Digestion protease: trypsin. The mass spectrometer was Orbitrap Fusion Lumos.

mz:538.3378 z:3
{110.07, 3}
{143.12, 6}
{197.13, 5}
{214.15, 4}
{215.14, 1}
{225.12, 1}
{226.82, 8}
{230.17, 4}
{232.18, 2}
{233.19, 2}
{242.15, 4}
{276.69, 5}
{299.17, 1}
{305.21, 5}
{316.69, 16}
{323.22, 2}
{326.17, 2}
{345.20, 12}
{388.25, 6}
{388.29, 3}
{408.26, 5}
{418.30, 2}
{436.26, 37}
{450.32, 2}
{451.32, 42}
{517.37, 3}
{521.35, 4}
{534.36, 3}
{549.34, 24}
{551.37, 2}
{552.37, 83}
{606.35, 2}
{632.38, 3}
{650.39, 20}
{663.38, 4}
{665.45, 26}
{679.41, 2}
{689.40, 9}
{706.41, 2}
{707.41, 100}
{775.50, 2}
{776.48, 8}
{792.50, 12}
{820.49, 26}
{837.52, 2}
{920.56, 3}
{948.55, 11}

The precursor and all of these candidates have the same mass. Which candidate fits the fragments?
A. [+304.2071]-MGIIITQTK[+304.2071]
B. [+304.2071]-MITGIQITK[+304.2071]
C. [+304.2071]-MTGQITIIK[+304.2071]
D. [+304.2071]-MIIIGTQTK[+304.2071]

B, that is, [+304.2071]-MITGIQITK[+304.2071]. b and y ions matched to peaks: 5 for A, 10 for B, 2 for C and 6 for D.

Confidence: 0.99
Ion assignments:
  451.32 y1
  552.37 y2
  276.69 y2++
  665.45 y3
  436.26 b1
  549.34 b2
  650.39 b3
  707.41 b4
  820.49 b5
  948.55 b6
  534.36 y2-H2O
  775.50 y4-H2O
  776.48 y4-NH3
  388.25 y4-H2O++
  632.38 b3-H2O
  689.40 b4-H2O
  408.26 a1
  521.35 a2
  679.41 a4
  792.50 a5
  920.56 a6
  197.13 int IT-H2O
  214.15 int IQ-CO
  215.14 int IT
  242.15 int IQ
  299.17 int GIQ
  305.21 intact tag